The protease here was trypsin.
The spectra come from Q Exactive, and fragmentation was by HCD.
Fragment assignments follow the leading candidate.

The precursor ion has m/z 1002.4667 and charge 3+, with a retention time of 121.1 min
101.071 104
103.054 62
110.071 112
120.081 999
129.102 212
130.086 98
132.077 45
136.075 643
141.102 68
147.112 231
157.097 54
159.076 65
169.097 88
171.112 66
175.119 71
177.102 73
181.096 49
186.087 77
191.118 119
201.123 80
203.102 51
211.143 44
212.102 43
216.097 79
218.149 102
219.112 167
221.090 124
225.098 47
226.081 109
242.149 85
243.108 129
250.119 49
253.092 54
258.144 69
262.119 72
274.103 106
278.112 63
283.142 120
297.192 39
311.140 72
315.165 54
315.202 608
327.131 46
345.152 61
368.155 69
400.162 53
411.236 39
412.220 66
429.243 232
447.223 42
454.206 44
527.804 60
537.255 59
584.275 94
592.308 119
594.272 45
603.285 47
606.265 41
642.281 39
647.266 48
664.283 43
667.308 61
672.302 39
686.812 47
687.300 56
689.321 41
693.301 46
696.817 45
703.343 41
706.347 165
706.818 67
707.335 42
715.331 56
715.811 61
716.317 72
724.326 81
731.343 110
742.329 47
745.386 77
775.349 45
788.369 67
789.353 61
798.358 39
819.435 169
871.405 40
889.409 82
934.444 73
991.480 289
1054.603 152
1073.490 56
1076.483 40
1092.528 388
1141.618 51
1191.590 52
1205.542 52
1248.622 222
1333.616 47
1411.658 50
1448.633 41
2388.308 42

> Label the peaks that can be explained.
120.081: imm(F)
136.075: imm(Y)
315.202: y3
1092.528: y10
991.480: y9
429.243: y4
147.112: y1
1248.622: y12
129.102: y1-H2O
819.435: y7
219.112: b2
706.347: y6
243.108: internal NQ
221.090: internal YG
283.142: internal FY-CO
592.308: y5
191.118: a2
110.071: imm(H)
731.343: b6
274.103: internal TGD
101.071: imm(Q)
218.149: y2
130.086: y1-NH3
584.275: b5
169.097: internal PA
889.409: b8
724.326: b14++
201.123: y2-NH3
216.097: internal TN
186.087: internal QG
934.444: y8
262.119: internal GGF
311.140: internal FY
716.317: b14-NH3++ isotope
258.144: internal GVT
141.102: internal PA-CO
788.369: b7
412.220: y4-NH3
159.076: internal GT
278.112: internal NY
789.353: b15-NH3++
715.811: b14-NH3++
667.308: b12++
537.255: b10-H2O++
715.331: b14-H2O++
1073.490: b10-H2O
687.300: b13-NH3++
157.097: internal GV
253.092: internal DH
315.165: internal GVTG
400.162: internal DHF
1205.542: b11
1191.590: y11
203.102: internal TT
1411.658: y13
250.119: internal NY-CO
686.812: b13-H2O++
225.098: internal DH-CO
603.285: b11++
1333.616: b12
594.272: b11-H2O++
212.102: internal NP
447.223: b4
689.321: y6-NH3
871.405: b8-H2O
411.236: y4-H2O
297.192: y3-H2O

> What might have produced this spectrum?
FAIDHFGTTTNQGGFYGVTGDLNYNPAK (near certain, 99%)

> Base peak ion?
m/z 120.081, ion imm(F), the immonium ion of phenylalanine.

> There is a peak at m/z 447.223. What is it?
What appears at m/z 447.223 is b4, namely the first 4 residues (FAID), charge 1+.

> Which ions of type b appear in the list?
b2, b4, b5, b6, b7, b8, b11, b12 and b14.

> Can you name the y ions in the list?
y1, y2, y3, y4, y5, y6, y7, y8, y9, y10, y11, y12 and y13.